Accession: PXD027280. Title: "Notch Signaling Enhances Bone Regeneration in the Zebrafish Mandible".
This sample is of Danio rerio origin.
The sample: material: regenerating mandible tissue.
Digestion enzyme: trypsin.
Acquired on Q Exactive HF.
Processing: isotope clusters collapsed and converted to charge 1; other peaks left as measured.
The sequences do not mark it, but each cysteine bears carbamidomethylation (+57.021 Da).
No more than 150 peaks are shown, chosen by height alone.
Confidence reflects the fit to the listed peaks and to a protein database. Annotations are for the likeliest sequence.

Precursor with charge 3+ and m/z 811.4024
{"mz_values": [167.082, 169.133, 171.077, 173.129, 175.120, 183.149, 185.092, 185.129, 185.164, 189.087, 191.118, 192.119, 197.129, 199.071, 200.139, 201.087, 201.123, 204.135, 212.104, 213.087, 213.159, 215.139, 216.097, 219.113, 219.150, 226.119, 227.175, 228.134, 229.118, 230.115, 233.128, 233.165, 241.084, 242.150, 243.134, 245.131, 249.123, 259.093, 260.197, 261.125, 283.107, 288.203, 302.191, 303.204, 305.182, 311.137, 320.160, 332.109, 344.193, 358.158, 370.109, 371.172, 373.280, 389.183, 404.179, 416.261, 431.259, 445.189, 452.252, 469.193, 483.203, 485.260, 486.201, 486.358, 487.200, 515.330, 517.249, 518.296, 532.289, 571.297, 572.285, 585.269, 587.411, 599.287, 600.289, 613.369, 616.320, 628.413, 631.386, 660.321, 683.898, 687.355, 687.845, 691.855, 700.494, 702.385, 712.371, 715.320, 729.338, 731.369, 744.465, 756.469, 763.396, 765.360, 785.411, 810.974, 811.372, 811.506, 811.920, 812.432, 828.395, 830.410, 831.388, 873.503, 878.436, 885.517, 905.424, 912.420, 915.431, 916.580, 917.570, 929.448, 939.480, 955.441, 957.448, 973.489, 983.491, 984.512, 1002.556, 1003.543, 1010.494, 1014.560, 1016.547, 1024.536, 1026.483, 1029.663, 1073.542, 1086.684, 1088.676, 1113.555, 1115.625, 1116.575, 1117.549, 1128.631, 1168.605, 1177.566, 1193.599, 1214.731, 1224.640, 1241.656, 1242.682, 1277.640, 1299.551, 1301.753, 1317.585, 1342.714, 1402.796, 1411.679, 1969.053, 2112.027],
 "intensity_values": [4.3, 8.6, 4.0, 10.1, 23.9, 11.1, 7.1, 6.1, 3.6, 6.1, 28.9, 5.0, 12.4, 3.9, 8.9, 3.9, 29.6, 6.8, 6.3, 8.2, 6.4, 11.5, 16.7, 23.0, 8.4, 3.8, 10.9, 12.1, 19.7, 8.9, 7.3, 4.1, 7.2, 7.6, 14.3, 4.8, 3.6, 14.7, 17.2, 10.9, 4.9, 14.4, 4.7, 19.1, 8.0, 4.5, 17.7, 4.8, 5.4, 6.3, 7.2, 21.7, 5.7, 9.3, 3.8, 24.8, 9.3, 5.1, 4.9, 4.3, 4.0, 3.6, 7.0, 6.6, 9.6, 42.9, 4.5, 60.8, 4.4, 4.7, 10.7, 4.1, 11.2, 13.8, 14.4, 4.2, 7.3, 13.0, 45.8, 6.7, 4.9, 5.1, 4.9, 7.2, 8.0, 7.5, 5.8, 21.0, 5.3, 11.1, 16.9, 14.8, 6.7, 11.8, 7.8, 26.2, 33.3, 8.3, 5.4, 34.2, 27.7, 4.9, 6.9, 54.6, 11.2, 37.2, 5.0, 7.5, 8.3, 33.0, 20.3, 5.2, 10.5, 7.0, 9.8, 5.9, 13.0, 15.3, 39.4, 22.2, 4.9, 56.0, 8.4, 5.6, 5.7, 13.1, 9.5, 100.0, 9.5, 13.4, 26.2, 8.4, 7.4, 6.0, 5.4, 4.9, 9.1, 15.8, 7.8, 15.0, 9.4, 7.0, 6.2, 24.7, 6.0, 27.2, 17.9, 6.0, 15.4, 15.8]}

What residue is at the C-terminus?
That is lysine (K).

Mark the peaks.
303.20 (y3 +GVK), 431.26 (y4 +Q), 518.30 (y5 +S), 631.39 (y6 +L), 744.47 (y7 +L), 873.50 (y8 +E), 1002.56 (y9 +E), 1115.63 (y10 +L), 973.49 (y18^2), 229.12 (b2 +VE), 358.16 (b3 +E), 487.20 (b4 +E), 600.29 (b5 +L), 715.32 (b6 +D), 828.40 (b7 +L), 915.43 (b8 +S), 1317.59 (b12), 613.37 (y6-18), 469.19 (b4-18), 1026.48 (b9-18), 1299.55 (b12-18), 2112.03 (b19-18), 201.12 (a2), 332.11 (SED internal), 485.26 (LEEL internal)

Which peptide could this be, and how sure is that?
1. VEEELDLSEDSALEELLSQGVK [firm]

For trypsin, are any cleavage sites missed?
Zero missed sites.

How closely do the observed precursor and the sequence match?
The calculated m/z equals 811.4024; accordingly, the error equals 0.0 ppm.